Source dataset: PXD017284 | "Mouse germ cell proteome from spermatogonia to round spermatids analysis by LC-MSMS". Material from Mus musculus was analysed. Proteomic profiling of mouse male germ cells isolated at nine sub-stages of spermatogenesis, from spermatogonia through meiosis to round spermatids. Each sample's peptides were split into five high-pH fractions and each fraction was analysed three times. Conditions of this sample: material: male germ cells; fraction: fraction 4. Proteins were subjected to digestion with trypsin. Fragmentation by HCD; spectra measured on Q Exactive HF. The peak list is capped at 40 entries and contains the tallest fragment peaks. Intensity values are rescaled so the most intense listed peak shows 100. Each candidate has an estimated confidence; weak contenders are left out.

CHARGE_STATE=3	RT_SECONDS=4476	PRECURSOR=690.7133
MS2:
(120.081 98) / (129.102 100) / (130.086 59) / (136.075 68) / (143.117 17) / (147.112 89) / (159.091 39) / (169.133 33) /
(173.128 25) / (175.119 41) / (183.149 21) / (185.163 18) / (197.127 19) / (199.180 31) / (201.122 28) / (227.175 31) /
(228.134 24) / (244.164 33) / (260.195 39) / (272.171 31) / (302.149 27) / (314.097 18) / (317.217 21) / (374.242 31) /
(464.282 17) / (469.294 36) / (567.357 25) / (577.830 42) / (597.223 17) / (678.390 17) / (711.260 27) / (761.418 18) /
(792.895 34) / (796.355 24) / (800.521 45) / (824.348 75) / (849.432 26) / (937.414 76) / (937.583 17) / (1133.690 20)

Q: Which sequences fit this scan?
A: DSEQHGGLIPVHSLNLLLK (prob. 99%)

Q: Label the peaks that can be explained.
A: 147.112 y1; 260.195 y2; 800.521 y7; 937.583 y8; 469.294 y8^2; 1133.690 y10; 567.357 y10^2; 597.223 b5; 711.260 b7; 824.348 b8; 792.895 b15^2; 849.432 b16^2; 129.102 y1-18; 130.086 y1-17; 314.097 b3-18; 796.355 a8; 228.134 internal-GGL

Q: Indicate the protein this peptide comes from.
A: Intermembrane lipid transfer protein VPS13A (Vps13a, Q5H8C4), residues 2783 to 2801.

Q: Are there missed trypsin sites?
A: None.